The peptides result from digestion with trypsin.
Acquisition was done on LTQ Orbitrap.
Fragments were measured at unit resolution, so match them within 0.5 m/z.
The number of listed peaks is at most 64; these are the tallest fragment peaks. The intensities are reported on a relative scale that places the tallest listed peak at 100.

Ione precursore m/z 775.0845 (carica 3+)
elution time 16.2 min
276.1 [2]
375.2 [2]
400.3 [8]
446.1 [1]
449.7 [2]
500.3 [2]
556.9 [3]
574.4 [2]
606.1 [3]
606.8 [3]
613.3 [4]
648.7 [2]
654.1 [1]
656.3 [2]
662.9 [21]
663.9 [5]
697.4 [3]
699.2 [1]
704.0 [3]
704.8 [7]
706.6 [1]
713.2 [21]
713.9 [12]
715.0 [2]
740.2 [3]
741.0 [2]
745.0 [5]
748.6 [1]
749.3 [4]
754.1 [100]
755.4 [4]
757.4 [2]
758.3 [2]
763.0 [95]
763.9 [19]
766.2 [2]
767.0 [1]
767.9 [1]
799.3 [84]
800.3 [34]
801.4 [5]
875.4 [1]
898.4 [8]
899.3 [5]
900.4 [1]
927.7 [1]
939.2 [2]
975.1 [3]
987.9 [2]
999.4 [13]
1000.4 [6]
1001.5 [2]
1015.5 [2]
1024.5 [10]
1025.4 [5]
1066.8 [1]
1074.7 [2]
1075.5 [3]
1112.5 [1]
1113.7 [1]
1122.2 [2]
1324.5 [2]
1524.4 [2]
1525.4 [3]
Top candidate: ARLEQAVDEQAITVPQQAVTR [confident]
Mods: none; Formula: C98H167N31O34; Monoisotopic mass: 2322.2292 Da; Mass error: +1.1 ppm; Matched intensity: 76%; Bond coverage: 6 of 20; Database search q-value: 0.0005
Peak annotations: y7 2+ 400.3; y9 2+ 500.3; y10 2+ 556.9; b11 2+ 606.1; b12 2+ 662.9; b13 2+ 713.2; b14-H2O 2+ 754.1; b14 2+ 763.0; y7 799.3; y7 M+1 800.3; y8 898.4; y8 M+1 899.3; b18 2+ 975.1; y9 999.4; y9 M+1 1000.4; b19-H2O 2+ 1015.5; b19 2+ 1024.5; y10 1112.5